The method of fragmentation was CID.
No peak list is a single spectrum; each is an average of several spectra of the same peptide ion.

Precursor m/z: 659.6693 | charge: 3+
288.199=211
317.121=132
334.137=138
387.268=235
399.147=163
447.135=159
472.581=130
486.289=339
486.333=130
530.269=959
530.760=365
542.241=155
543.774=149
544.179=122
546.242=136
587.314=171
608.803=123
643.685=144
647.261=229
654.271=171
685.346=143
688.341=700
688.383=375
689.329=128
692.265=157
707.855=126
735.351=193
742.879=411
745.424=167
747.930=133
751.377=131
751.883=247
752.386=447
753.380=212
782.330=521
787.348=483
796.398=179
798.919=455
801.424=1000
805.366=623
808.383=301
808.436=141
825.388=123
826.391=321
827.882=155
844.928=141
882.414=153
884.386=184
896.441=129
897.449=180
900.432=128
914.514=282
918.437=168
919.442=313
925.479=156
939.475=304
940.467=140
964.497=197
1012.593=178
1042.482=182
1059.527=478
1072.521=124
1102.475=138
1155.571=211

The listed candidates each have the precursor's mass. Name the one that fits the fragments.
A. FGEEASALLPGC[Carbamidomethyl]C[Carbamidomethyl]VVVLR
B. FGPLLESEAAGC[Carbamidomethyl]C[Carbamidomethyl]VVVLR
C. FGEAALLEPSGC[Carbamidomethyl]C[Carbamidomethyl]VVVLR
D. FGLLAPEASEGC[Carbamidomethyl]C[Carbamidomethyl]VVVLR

Answer: A

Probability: 99%
Labelled peaks: 288.199 is y2, 334.137 is b3, 387.268 is y3, 486.333 is y4, 530.269 is y9++, 692.265 is b7, 745.424 is y6, 787.348 is b8-H2O, 805.366 is b8, 900.432 is b9-H2O, 918.437 is b9, 1042.482 is y9-NH3, 1059.527 is y9, 1072.521 is b11, 1155.571 is y10-NH3